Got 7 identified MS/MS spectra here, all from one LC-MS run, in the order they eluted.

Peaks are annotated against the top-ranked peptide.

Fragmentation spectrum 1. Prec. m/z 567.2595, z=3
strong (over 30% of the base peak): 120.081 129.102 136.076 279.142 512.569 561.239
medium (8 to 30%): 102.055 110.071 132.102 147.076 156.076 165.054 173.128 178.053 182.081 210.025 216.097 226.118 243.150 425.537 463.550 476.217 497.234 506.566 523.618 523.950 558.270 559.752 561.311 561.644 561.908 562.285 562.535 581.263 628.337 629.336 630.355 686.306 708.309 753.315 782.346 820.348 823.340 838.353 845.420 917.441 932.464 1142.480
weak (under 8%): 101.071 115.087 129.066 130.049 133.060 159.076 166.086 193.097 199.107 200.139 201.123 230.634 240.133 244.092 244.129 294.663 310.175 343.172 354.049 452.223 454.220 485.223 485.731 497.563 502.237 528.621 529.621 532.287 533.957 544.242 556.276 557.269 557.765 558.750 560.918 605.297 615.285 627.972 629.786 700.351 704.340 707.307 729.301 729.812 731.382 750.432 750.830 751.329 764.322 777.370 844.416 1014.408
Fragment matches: {"y1 +Y": 182.08, "y4 +RNE": 581.26, "y6 +GD": 753.32, "y9 +GGF": 1014.41, "y10 +Q": 1142.48, "y12(2+) +RD": 707.31, "b4": 557.27, "b4(2+)": 279.14, "b5(2+) +Q": 343.17, "b9(2+)": 502.24, "b10(2+) +D": 559.75, "b7-NH3": 782.35, "b12-NH3(2+)": 686.31, "b13-NH3(2+)": 750.83, "p-H2O(3+)": 560.92, "p-NH3(3+)": 561.24, "Imm-Q": 101.07, "Imm-E": 102.06, "Imm-F": 120.08, "Imm-Y": 136.08, "b4 M+1": 558.27, "b13-NH3(2+) M+1": 751.33}
Top hit: RERDQGGFGDRNEY isolated at M+1 (secure)

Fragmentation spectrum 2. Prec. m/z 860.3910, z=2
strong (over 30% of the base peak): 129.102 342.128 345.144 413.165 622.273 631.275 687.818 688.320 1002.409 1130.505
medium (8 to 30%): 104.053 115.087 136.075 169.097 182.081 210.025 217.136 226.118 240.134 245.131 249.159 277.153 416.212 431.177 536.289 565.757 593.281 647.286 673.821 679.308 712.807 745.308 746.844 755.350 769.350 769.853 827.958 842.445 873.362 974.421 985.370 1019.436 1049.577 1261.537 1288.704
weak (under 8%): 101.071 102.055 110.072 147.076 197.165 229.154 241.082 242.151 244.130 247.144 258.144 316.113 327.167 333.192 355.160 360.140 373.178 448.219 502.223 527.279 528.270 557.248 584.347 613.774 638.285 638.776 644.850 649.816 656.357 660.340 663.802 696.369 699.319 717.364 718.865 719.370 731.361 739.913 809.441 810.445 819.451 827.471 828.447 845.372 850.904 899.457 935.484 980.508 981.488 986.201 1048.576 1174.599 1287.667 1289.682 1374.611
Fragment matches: {"y1 +Y": 182.08, "y2 +Y": 345.14, "y5 +KMI": 717.36, "b3 +RSE": 373.18, "b4 +E": 502.22, "b5 +E": 631.28, "b6 +N": 745.31, "b7 +Q": 873.36, "b8 +E": 1002.41, "b9 +K": 1130.51, "b9(2+)": 565.76, "b10 +M": 1261.54, "b11 +I": 1374.61, "b11(2+)": 687.82, "b12(2+) +Y": 769.35, "b8-NH3": 985.37, "b9-NH3(2+)": 557.25, "b10-H2O(2+)": 622.27, "b11-NH3(2+)": 679.31, "a7": 845.37, "a8": 974.42, "int. KMIY": 536.29, "Imm-Q": 101.07, "Imm-E": 102.06, "Imm-M": 104.05, "Imm-Y": 136.08, "b11(2+) M+1": 688.32, "b12(2+) M+1": 769.85}
Top hit: RSEEENQEKMIYY isolated at M+1 (secure)

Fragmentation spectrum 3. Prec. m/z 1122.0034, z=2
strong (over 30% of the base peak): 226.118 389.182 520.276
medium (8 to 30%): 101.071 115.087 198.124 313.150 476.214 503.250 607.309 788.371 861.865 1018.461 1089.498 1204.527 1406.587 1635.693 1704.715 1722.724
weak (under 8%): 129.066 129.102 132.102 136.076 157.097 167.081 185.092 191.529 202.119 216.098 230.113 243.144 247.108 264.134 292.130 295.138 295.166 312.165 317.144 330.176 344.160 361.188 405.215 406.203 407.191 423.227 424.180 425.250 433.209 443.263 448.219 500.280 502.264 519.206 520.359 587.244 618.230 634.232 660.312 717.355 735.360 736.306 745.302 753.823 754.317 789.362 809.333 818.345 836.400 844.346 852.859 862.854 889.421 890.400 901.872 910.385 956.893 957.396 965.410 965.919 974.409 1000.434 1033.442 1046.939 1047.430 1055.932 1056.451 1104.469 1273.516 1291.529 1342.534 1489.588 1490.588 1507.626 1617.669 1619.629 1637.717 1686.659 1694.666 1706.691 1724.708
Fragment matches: {"y1 +L": 132.10, "y2 +Y": 295.17, "y3 +Q": 423.23, "y4 +P": 520.28, "y5 +S": 607.31, "y6 +Q": 735.36, "y7 +T": 836.40, "b3 +KGG": 243.14, "b4 +S": 330.18, "b5 +L": 443.26, "b6 +G": 500.28, "b7 +C(cam)": 660.31, "b8 +Q": 788.37, "b9 +T": 889.42, "b10 +E": 1018.46, "b11 +A": 1089.50, "b12 +D": 1204.53, "b14 +SD": 1406.59, "b15 +T": 1507.63, "b15(2+)": 754.32, "b16 +Q": 1635.69, "b16(2+)": 818.35, "b17 +S": 1722.72, "b17(2+)": 861.87, "b18(2+) +P": 910.39, "b19(2+) +Q": 974.41, "y3-H2O": 405.22, "y3-NH3": 406.20, "y4-H2O": 502.26, "y4-NH3": 503.25, "y6-H2O": 717.36, "y15-H2O": 1724.71, "b3-NH3": 226.12, "b4-H2O": 312.17, "b4-NH3": 313.15, "b5-H2O": 425.25, "b10-H2O": 1000.43, "b15-NH3": 1490.59, "b15-H2O(2+)": 745.30, "b16-H2O": 1617.67, "b16-H2O(2+)": 809.33, "b17-H2O": 1704.72, "b17-H2O(2+)": 852.86, "b18-NH3(2+)": 901.87, "b19-H2O(2+)": 965.41, "b19-NH3(2+)": 965.92, "b20-H2O(2+)": 1046.94, "b20-NH3(2+)": 1047.43, "int. SP-CO": 157.10, "int. SP-H2O": 167.08, "int. SP": 185.09, "int. QT-CO": 202.12, "int. QS": 216.10, "int. QT": 230.11, "int. QY-CO": 264.13, "int. QY": 292.13, "int. TQS": 317.14, "int. PQY": 389.18, "int. SPQY": 476.21, "Imm-Q": 101.07, "Imm-Y": 136.08}
Top hit: KGGSLGC(cam)QTEADSDTQSPQYL isolated at M+1 (secure)

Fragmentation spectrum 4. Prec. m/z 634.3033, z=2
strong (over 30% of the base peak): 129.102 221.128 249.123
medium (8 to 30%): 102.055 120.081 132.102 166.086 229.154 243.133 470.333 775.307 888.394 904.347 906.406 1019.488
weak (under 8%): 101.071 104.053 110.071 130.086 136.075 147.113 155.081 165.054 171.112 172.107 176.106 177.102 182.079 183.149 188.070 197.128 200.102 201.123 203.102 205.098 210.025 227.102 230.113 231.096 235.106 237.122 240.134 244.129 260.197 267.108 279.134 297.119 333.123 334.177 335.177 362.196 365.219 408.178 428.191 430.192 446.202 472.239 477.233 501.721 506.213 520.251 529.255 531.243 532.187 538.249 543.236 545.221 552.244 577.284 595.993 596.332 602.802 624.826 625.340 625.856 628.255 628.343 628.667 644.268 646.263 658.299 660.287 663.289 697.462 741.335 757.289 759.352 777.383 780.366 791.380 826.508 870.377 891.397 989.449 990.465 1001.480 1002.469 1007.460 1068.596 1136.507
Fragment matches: {"y1 +L": 132.10, "y3 +TE": 362.20, "y6 +N(deam)GE": 663.29, "y7 +K": 791.38, "y9 +ID": 1019.49, "b2 +TF": 249.12, "b4 +ID": 477.23, "b7 +KN(deam)G": 777.38, "b8 +E": 906.41, "b9 +T": 1007.46, "b10 +E": 1136.51, "y2-H2O": 243.13, "y6-NH3": 646.26, "y9-H2O": 1001.48, "y9-NH3": 1002.47, "b8-H2O": 888.39, "b9-H2O": 989.45, "a2": 221.13, "int. ET-CO": 203.10, "int. ET": 231.10, "int. DK": 244.13, "int. KN(deam)GE": 430.19, "int. IDKN(deam)": 472.24, "Imm-E": 102.06, "Imm-F": 120.08}
Top hit: TFIDKN(deam)GETEL (probable)

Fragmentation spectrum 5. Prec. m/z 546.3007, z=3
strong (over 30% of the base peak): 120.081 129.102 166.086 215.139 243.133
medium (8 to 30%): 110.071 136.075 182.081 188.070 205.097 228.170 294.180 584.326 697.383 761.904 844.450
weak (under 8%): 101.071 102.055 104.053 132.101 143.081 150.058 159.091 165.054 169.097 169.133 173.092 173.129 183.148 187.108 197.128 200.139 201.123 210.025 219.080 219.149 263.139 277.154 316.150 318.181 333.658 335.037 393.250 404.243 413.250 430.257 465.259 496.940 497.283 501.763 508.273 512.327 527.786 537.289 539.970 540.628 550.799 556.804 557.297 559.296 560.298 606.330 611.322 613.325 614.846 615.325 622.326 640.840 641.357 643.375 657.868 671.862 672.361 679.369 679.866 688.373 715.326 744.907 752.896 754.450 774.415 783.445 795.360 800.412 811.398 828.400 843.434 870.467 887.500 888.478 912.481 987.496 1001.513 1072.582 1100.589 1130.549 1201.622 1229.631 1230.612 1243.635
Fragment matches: {"y1 +F": 166.09, "y2 +K": 294.18, "y3 +V": 393.25, "y3(2+)": 197.13, "y5 +SM": 611.32, "y7 +AE": 811.40, "y11(2+)": 640.84, "y12(2+) +I": 697.38, "y12(3+)": 465.26, "y13(2+) +E": 761.90, "y13(3+)": 508.27, "b2 +IE": 243.13, "b6": 754.45, "b7(2+) +A": 413.25, "b10(2+) +AES": 556.80, "b11 +M": 1243.64, "b11(2+)": 622.33, "b12(2+) +V": 671.86, "y2-NH3": 277.15, "y12-H2O(2+)": 688.37, "y13-H2O(2+)": 752.90, "b7-H2O(2+)": 404.24, "b11-H2O(2+)": 613.33, "a2": 215.14, "int. INRK": 512.33, "Imm-E": 102.06, "Imm-M": 104.05, "Imm-F": 120.08, "b12(2+) M+1": 672.36}
Top hit: IEINRKAAESMVKF isolated at M+1 (secure)

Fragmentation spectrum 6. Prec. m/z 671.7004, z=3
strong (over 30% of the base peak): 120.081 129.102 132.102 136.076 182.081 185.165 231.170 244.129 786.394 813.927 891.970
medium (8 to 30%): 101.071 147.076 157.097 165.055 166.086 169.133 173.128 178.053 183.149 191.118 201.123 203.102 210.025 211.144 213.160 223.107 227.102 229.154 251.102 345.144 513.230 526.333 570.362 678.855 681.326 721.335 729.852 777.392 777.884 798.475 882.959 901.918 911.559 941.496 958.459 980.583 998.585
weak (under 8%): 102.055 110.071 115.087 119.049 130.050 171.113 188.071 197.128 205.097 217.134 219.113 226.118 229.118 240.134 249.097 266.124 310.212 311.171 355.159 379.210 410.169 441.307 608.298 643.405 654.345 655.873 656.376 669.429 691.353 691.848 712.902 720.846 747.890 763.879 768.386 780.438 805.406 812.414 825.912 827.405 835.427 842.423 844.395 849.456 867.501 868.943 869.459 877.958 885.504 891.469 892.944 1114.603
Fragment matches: {"y1 +L": 132.10, "y2 +V": 231.17, "y4 +PI": 441.31, "b2 +QH": 266.12, "b3 +L": 379.21, "b11(2+)": 681.33, "b12(2+) +P": 729.85, "b13(2+) +I": 786.39, "b15(2+) +PI": 891.47, "y2-H2O": 213.16, "b2-NH3": 249.10, "b12-H2O(2+)": 720.85, "b12-NH3(2+)": 721.34, "b13-H2O(2+)": 777.39, "b13-NH3(2+)": 777.88, "b14-H2O(2+)": 825.91, "a1": 101.07, "int. PIV": 310.21, "int. PEQ": 355.16, "Imm-E": 102.06, "Imm-H": 110.07, "b15(2+) M+1": 891.97}
Top hit: QHLQEKNPEQEPIPIVL isolated at M+1 (probable)

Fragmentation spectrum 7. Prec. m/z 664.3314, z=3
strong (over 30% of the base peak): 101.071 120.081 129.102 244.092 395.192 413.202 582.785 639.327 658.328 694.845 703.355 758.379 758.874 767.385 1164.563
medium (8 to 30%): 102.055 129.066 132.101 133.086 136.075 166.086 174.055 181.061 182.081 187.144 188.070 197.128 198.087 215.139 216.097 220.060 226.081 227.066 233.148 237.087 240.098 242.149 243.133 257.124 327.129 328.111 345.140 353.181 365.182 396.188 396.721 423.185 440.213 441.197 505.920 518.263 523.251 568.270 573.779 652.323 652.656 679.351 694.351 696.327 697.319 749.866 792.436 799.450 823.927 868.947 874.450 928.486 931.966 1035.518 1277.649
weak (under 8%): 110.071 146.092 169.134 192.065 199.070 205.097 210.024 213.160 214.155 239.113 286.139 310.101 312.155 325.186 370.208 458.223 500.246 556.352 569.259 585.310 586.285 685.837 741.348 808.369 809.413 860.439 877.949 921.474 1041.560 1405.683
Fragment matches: {"y1 +W(diox)": 237.09, "y2 +K": 365.18, "y4 +GT": 523.25, "y5 +R": 679.35, "y6 +L": 792.44, "y6(2+)": 396.72, "y7 +E": 921.47, "y8 +N": 1035.52, "y8(2+)": 518.26, "y9 +E": 1164.56, "y9(2+)": 582.79, "y10 +L": 1277.65, "y10(2+)": 639.33, "y11(2+) +Q": 703.36, "y12(2+) +Q": 767.39, "y13(2+) +I": 823.93, "y14(2+) +T": 874.45, "y15(2+) +D": 931.97, "b2 +QD": 244.09, "b3 +T": 345.14, "b4 +I": 458.22, "b5 +Q": 586.29, "b15(2+)": 877.95, "y9-H2O(2+)": 573.78, "y11-H2O(2+)": 694.35, "y11-NH3(2+)": 694.85, "y12-H2O(2+)": 758.38, "y12-NH3(2+)": 758.87, "b2-H2O": 226.08, "b2-NH3": 227.07, "b3-H2O": 327.13, "b3-NH3": 328.11, "b4-H2O": 440.21, "b4-NH3": 441.20, "b5-H2O": 568.27, "b5-NH3": 569.26, "b6-H2O": 696.33, "b6-NH3": 697.32, "b7-H2O": 809.41, "b15-H2O(2+)": 868.95, "a1": 101.07, "a2": 216.10, "p-H2O(3+)": 658.33, "int. TI-CO": 187.14, "int. TI-H2O": 197.13, "int. IQ-CO": 214.16, "int. TI": 215.14, "int. IQ": 242.15, "int. LE": 243.13, "int. QQ": 257.12, "int. IQQ": 370.21, "Imm-E": 102.06}
Top hit: QDTIQQLENELRGTKW(diox) (probable)

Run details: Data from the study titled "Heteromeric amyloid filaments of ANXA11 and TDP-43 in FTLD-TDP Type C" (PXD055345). Sample from Homo sapiens. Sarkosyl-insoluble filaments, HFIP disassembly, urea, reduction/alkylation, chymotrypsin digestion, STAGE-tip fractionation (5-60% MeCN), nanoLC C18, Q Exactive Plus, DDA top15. Sample conditions: material: prefrontal cortex, sarkosyl-insoluble filament extract; clinical group: FTLD-TDP type C; extract: sarkosyl-insoluble, chymotrypsin digest; fraction: 1. Digested with chymotrypsin. Spectra were recorded on Q Exactive Plus using HCD fragmentation.